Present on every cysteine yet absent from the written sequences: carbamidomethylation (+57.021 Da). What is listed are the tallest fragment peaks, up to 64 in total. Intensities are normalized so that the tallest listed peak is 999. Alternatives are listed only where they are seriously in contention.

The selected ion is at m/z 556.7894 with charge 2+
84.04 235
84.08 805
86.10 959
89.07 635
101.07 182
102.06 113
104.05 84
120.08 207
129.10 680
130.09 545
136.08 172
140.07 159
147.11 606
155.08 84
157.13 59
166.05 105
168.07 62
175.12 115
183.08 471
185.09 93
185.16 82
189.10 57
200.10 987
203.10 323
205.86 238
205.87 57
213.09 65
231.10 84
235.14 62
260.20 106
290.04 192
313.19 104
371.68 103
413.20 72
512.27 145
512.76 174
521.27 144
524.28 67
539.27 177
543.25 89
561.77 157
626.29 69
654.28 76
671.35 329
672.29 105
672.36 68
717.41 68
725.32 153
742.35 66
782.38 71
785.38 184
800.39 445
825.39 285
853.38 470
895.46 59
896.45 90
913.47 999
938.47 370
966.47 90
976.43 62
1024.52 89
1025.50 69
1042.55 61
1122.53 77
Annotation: -
Candidate peptides: not identified
Precursor neutral mass: 1111.564 Da

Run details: organism=Mus musculus. Conditions of this sample: treatment: IgG control pull-down. Digest: trypsin. Instrument: Q Exactive, HCD.